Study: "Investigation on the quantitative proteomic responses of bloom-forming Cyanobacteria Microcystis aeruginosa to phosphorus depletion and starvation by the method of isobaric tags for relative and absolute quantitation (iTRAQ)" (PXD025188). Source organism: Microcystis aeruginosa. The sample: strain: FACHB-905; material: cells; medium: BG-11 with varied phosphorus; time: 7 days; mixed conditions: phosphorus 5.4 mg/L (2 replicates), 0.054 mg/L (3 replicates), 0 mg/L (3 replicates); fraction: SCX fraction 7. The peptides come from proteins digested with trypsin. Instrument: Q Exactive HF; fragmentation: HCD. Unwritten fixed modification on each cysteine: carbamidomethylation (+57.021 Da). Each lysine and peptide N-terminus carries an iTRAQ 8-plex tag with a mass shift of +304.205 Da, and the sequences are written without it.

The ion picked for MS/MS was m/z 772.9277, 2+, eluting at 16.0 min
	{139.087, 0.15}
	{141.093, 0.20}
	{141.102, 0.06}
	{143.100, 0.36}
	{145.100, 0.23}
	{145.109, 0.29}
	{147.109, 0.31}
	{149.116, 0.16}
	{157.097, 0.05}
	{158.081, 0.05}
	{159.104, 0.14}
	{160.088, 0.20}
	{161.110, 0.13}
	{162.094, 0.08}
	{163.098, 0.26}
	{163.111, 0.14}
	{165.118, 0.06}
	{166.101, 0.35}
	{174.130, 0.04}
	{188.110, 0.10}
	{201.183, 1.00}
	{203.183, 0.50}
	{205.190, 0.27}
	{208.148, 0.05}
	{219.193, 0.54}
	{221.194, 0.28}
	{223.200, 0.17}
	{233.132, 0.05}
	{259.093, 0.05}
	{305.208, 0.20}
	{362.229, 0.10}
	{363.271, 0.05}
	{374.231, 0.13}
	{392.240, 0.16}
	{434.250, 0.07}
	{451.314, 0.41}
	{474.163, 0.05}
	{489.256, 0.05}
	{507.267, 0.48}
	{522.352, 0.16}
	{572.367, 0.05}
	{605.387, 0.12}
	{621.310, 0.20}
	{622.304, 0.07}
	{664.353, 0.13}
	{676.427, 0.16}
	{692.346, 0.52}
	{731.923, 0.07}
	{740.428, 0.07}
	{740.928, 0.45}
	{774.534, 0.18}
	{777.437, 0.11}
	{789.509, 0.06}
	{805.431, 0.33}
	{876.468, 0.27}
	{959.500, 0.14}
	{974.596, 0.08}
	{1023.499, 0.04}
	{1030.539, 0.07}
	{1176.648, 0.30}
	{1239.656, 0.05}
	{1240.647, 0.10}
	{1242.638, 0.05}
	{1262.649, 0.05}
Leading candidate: SDNAIAM(+15.99)AK
Confidence: high, 99%
PTMs: oxidation on M7 | Elemental formula: C51[13C]14H113N17[15N]2O21S | Backbone bonds with an ion: 8 of 8 | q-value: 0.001 | Protein match: 2,3-bisphosphoglycerate-independent phosphoglycerate mutase (gpmI, B0JLN5) | Organism: Microcystis aeruginosa | Order taken from the database: none
Identified fragments: 305.208 [whole tag] | 392.240 [b1] | 451.314 [y1] | 489.256 [b2-H2O] | 507.267 [b2] | 522.352 [y2] | 605.387 [y3-CH4SO] | 621.310 [b3] | 664.353 [a4] | 676.427 [y4-CH4SO] | 692.346 [b4] | 740.428 [y4] | 740.928 [p-CH4SO^2] | 777.437 [a5] | 789.509 [y5-CH4SO] | 805.431 [b5] | 876.468 [b6] | 959.500 [b7-CH4SO] | 1023.499 [b7] | 1030.539 [b8-CH4SO]